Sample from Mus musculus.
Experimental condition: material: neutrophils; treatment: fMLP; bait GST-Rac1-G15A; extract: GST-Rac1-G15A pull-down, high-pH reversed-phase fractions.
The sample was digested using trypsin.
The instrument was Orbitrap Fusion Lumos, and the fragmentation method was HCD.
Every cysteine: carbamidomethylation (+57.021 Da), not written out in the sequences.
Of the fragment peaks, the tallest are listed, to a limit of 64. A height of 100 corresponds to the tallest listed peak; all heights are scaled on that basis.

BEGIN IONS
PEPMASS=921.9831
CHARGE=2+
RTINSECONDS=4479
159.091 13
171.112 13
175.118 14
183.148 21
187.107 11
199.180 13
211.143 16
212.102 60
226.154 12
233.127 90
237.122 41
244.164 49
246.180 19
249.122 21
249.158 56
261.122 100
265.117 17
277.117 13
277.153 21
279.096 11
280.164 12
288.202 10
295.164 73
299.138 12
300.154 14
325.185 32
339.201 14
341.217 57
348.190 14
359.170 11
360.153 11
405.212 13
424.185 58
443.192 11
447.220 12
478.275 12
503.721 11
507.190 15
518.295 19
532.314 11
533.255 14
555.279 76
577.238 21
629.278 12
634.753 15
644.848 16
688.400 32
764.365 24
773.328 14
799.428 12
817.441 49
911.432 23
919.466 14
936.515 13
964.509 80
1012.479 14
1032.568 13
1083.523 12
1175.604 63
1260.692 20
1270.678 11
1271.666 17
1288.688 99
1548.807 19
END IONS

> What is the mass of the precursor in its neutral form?
By the relation M = (m/z − 1.00728) × 2, M is 1841.952 Da.

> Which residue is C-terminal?
It is leucine or isoleucine (L/I).

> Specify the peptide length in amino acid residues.
It has 15 residues.

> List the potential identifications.
KFELGLEFPNLPYYI
Match probability: 99%

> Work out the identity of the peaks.
277.153: y2-18, 295.164: y2, 300.154: internal ELG, 325.185: internal PNL, 359.170: internal FPN, 405.212: b3, 424.185: internal PYY, 447.220: internal FELG, 518.295: b4, 555.279: y4, 644.848: b11^2+, 688.400: b6, 799.428: b7-18, 817.441: b7, 936.515: a8, 964.509: b8, 1175.604: b10, 1260.692: a11, 1270.678: b11-18, 1271.666: b11-17, 1288.688: b11, 1548.807: b13

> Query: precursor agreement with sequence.
Theory gives m/z 921.9875; the error is then -4.7 ppm.

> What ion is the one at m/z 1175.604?
At m/z 1175.604: b10, corresponding to the first 10 residues (KFELGLEFPN), charge 1+.

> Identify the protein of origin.
Glutathione S-transferase class-mu 26 kDa isozyme (P08515, Schistosoma japonicum), residues 45 to 59.